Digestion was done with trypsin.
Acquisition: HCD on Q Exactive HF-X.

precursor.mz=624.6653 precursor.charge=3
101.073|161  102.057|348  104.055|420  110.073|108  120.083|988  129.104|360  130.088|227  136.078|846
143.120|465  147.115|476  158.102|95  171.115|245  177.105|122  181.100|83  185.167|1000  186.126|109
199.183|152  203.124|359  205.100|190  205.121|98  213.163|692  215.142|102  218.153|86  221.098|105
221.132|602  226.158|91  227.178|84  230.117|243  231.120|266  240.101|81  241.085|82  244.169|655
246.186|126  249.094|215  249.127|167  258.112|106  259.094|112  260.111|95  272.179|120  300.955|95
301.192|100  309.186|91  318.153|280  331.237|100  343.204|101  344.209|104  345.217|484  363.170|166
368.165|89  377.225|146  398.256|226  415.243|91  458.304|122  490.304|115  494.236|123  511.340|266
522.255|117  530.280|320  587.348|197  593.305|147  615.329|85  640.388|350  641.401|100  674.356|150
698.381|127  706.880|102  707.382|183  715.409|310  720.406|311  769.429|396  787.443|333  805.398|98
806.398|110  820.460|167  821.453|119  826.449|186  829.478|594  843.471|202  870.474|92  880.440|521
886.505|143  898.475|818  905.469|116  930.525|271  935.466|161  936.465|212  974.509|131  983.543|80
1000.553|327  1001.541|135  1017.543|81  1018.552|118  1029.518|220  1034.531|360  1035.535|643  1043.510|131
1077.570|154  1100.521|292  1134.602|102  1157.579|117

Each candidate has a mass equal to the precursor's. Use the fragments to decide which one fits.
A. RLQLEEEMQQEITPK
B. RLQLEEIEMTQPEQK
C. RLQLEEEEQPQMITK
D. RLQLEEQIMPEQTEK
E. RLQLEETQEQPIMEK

Answer: A

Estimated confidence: confident, 99%
Peaks accounted for: imm(Q) (101.07); imm(E) (102.06); imm(M) (104.06); y1-H2O (129.10); y1-NH3 (130.09); y1 (147.12); y2-H2O (226.16); y2 (244.17); y3 (345.22); b3 (398.26); y4 (458.30); b4 (511.34); y5 (587.35); b5 (640.39); y6-NH3 (698.38); y6 (715.41); b6 (769.43); b13-NH3++ (806.40); y7-NH3 (826.45); y7 (843.47); a7 (870.47); b7 (898.48); y8 (974.51); b8 (1029.52); b9 (1157.58)
Probably co-isolated: FGYC[Carbamidomethyl]TEIMVK (2+), giving b2 (205.10); y2 (246.19); b3 (368.17); y3 (377.23); y6 (720.41); y7 (880.44); y8 (1043.51); y9 (1100.52)